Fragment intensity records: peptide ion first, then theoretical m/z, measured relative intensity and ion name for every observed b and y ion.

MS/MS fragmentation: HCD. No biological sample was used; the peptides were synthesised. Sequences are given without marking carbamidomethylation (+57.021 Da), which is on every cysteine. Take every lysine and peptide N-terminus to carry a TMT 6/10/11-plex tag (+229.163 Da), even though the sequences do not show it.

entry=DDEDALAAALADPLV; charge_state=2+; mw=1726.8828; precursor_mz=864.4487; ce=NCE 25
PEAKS
231.170 4 "y2" | 328.223 100 "y3" | 443.250 26 "y4" | 514.287 3 "y5" | 627.371 5 "y6" | 698.408 6 "y7" | 704.294 5 "b4" | 775.331 4 "b5" | 888.415 15 "b6" | 959.452 15 "b7" |
1030.489 19 "b8" | 1101.526 27 "b9" | 1214.610 16 "b10" | 1285.647 23 "b11" | 1400.674 68 "b12"

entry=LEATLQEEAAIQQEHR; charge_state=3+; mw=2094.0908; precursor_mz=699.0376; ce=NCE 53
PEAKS
175.119 54 "y1" | 312.178 28 "y2" | 343.254 53 "b1" | 441.220 3 "y3" | 472.297 100 "b2" | 543.334 63 "b3" | 569.279 4 "y4" | 644.382 51 "b4" | 697.338 3 "y5" | 757.466 8 "b5" |
810.422 1 "y6" | 881.459 1 "y7" | 885.524 3 "b6"

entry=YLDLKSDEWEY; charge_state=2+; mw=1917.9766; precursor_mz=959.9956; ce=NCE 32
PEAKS
393.234 23 "b1" | 506.318 12 "b2" | 546.347 17 "b5++" | 589.863 7 "b6++" | 621.345 71 "b3" | 647.376 100 "b7++" | 711.898 73 "b8++" | 734.429 9 "b4" | 804.937 38 "b9++" | 869.459 76 "b10++" |
1091.687 3 "b5" | 1185.562 9 "y7" | 1293.745 4 "b7" | 1298.647 36 "y8" | 1413.674 10 "y9" | 1422.788 5 "b8" | 1526.758 15 "y10"

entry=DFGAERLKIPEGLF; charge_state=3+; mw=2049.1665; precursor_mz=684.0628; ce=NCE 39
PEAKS
166.086 64 "y1" | 279.170 11 "y2" | 345.197 100 "b1" | 453.238 33 "b6++" | 492.266 14 "b2" | 549.287 30 "b3" | 562.287 58 "y5" | 573.360 6 "y8++" | 620.324 47 "b4" | 651.411 24 "y9++" |
675.371 8 "y6" | 688.409 30 "b8++" | 715.932 8 "y10++" | 744.951 18 "b9++" | 749.367 30 "b5" | 853.496 67 "y13++" | 857.998 26 "b11++" | 886.509 33 "b12++" | 1018.552 21 "b7"

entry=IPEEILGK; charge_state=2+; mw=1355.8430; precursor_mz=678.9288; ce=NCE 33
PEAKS
343.254 71 "b1" | 376.276 6 "y1" | 433.297 16 "y2" | 507.805 4 "y7++" | 546.381 12 "y3" | 569.350 3 "b3" | 659.465 8 "y4" | 698.392 5 "b4" | 788.508 6 "y5" | 811.476 4 "b5" |
917.551 2 "y6" | 924.560 3 "b6" | 981.582 1 "b7" | 1014.603 100 "y7"

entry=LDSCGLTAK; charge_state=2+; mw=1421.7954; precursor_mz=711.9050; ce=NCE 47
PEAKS
343.254 45 "b1" | 376.276 60 "y1" | 447.313 33 "y2" | 458.281 100 "b2" | 545.313 19 "b3" | 548.361 23 "y3" | 661.445 4 "y4" | 705.344 18 "b4" | 718.466 7 "y5" | 762.365 39 "b5" |
875.449 10 "b6" | 878.497 3 "y6" | 965.529 4 "y7" | 976.497 3 "b7"

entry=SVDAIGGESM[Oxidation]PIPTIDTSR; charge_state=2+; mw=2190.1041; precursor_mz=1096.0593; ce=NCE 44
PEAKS
175.119 24 "y1" | 262.151 9 "y2" | 317.202 35 "b1" | 363.199 49 "y3" | 416.271 12 "b2" | 478.226 4 "y4" | 531.298 100 "b3" | 591.310 4 "y5" | 602.335 39 "b4" | 692.357 2 "y6" |
715.419 18 "b5" | 772.440 10 "b6" | 789.410 12 "y7" | 829.462 10 "b7" | 958.504 9 "b8" | 999.547 9 "y9" | 1045.536 7 "b9"

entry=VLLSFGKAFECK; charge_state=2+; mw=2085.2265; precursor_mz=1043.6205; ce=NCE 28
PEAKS
329.239 99 "b1" | 376.276 38 "y1" | 442.323 100 "b2" | 536.306 57 "y2" | 555.407 98 "b3" | 602.397 8 "b7++" | 620.860 6 "y6++" | 637.915 6 "b8++" | 642.439 56 "b4" | 649.371 20 "y7++" |
665.349 29 "y3" | 711.450 8 "b9++" | 722.905 22 "y8++" | 766.421 30 "y9++" | 775.971 19 "b10++" | 789.507 27 "b5" | 812.417 39 "y4" | 822.963 32 "y10++" | 846.529 16 "b6" | 855.986 9 "b11++" |
879.505 70 "y11++" | 883.455 49 "y5" | 1203.786 45 "b7" | 1240.712 19 "y6" | 1274.824 30 "b8" | 1297.734 70 "y7" | 1421.892 21 "b9" | 1444.802 49 "y8" | 1531.834 94 "y9" | 1550.935 33 "b10" |
1644.918 43 "y10" | 1710.965 10 "b11" | 1758.002 50 "y11"

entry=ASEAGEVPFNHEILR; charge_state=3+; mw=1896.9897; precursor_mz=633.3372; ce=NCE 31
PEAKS
175.119 7 "y1" | 288.203 2 "y2" | 301.207 2 "b1" | 334.198 6 "y5++" | 391.219 5 "y6++" | 401.287 4 "y3" | 464.754 5 "y7++" | 513.280 88 "y8++" | 517.282 10 "b3" | 530.330 7 "y4" |
562.814 13 "y9++" | 588.319 12 "b4" | 645.341 25 "b5" | 667.389 11 "y5" | 684.841 1 "b11++" | 749.362 5 "b12++" | 774.383 100 "b6" | 781.432 16 "y6" | 805.904 2 "b13++" | 862.446 1 "b14++" |
873.452 41 "b7" | 928.500 15 "y7" | 1025.553 76 "y8" | 1117.573 1 "b9" | 1124.621 2 "y9" | 1231.616 2 "b10"

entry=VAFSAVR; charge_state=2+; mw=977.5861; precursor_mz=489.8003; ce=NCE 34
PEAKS
175.119 100 "y1" | 274.187 3 "y2" | 329.239 31 "b1" | 345.224 3 "y3" | 400.276 18 "b2" | 432.257 5 "y4" | 547.344 15 "b3" | 579.325 10 "y5" | 634.376 32 "b4" | 650.362 40 "y6" |
705.413 71 "b5" | 804.482 26 "b6"

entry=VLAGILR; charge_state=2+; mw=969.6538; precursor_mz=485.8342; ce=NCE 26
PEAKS
175.119 100 "y1" | 288.203 8 "y2" | 329.239 25 "b1" | 442.323 15 "b2" | 513.360 13 "b3" | 529.346 10 "y5" | 570.381 21 "b4" | 642.430 38 "y6" | 683.465 83 "b5" | 796.549 69 "b6"

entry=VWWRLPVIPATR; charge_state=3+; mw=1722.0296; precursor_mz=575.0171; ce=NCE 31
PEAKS
175.119 67 "y1" | 429.253 100 "b4++" | 444.257 33 "y4" | 485.795 33 "b5++" | 640.397 67 "b8++" | 697.906 33 "y11++" | 724.442 33 "b10++" | 753.462 100 "y7" | 774.966 67 "b11++" | 866.546 33 "y8"